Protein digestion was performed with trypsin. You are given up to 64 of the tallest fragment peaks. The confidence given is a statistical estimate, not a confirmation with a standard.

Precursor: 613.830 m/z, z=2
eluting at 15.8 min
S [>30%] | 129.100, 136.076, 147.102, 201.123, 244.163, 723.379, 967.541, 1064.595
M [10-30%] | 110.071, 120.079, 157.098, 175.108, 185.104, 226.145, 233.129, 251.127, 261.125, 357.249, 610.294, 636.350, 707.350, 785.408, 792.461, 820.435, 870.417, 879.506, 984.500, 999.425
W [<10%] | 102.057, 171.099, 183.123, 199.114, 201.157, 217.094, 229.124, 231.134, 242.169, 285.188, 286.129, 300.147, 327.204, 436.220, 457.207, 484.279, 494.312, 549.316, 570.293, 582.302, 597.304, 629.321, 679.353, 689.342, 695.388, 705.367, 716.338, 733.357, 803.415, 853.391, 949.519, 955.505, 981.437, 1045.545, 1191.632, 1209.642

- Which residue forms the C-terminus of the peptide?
  It is lysine (K).

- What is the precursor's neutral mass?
  M = (m/z − 1.00728) × 2 = 1225.645 Da.

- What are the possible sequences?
  YPSSANLHLPK 99%

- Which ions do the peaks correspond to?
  {"y2 +PK": 244.163, "y3 +L": 357.249, "y4 +H": 494.312, "y7 +ANL": 792.461, "y8 +S": 879.506, "b2 +YP": 261.125, "b7": 733.357, "b8 +H": 870.417, "y9-NH3": 949.519, "b7-NH3": 716.338, "b8-NH3": 853.391, "a2": 233.129, "int. PSSAN": 457.207, "int. PSSANL": 570.293, "immonium H": 110.071, "immonium Y": 136.076}

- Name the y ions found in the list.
  y2, y3, y4, y7 and y8.